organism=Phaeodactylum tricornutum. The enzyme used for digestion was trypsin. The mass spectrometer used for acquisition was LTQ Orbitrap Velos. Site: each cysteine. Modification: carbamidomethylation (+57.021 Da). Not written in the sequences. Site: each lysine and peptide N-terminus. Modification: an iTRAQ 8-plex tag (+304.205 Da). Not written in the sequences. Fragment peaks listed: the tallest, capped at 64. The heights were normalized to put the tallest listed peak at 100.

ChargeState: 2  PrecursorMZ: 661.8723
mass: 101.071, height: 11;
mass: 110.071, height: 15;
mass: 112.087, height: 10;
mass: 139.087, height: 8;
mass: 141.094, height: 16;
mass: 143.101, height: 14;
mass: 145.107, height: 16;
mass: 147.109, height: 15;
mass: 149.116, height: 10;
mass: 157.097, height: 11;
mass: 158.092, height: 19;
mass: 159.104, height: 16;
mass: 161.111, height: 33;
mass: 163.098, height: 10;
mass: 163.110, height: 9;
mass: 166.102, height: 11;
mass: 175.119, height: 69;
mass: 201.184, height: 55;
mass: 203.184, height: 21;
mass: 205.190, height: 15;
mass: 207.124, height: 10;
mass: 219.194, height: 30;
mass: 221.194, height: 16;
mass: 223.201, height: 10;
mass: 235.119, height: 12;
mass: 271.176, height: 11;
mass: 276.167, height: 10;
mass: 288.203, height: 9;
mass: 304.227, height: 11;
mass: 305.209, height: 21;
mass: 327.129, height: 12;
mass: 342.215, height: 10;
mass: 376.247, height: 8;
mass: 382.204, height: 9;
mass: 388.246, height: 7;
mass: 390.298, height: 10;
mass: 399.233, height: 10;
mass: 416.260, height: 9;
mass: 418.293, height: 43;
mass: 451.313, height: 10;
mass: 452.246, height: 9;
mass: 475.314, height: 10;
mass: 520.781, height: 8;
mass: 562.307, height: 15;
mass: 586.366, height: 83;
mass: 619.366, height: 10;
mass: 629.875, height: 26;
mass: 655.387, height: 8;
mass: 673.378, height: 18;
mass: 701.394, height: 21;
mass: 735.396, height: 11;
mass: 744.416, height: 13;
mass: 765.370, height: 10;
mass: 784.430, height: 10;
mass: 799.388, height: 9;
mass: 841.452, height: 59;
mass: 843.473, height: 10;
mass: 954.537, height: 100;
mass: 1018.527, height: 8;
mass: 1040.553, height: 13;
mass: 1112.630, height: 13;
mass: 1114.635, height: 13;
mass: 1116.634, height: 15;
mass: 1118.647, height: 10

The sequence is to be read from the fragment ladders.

The 2+ precursor ion, m/z 661.8723, has neutral mass 1321.730 Da.

y series, read from the C-terminus, starting from water plus a proton (19.018):
y1 175.119: +156.101 = R
y2 288.203: +113.084 = L/I
y3 416.260: +128.057 = Q
y5 586.366: +170.106 = a gap (could be A + V, or G + L/I, in either order)
y6 701.394: +115.028 = D
From the final y ion to the full peptide (MH+): 621.34 = a gap (could be M + W, after taking off the terminal +304.21, in either order)

b series (read from the N-terminus; start 1.007, a proton):
b1 418.293: +417.286 = L/I with the terminal +304.21
b2 475.314: +57.021 = G

Given the precursor mass, the b ion at 475.314 and the y ion at 701.394 break bonds that are 147.04 apart: M(+15.99)

That gives LGM[+15.9949]D[gap 170.106]QLR; these steps do not settle the rest. Mass does not tell L from I, so L stands for either.

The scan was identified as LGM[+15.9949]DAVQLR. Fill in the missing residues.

AV accounts for the 170.106 gap (calc. 170.106).
Total: 1321.733 Da calculated, 1321.730 Da from the precursor.

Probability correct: 99%
Marked peaks:
175.12,y1
288.20,y2
416.26,y3
586.37,y5
701.39,y6
418.29,b1
475.31,b2
158.09,y1-NH3
271.18,y2-NH3
399.23,y3-NH3
784.43,y7-CH4SO
841.45,y8-CH4SO
673.38,b4-CH4SO
744.42,b5-CH4SO
1018.53,b7-NH3
390.30,a1
629.88,precursor-CH4SO^2
101.07,imm. Q
112.09,imm. R-NH3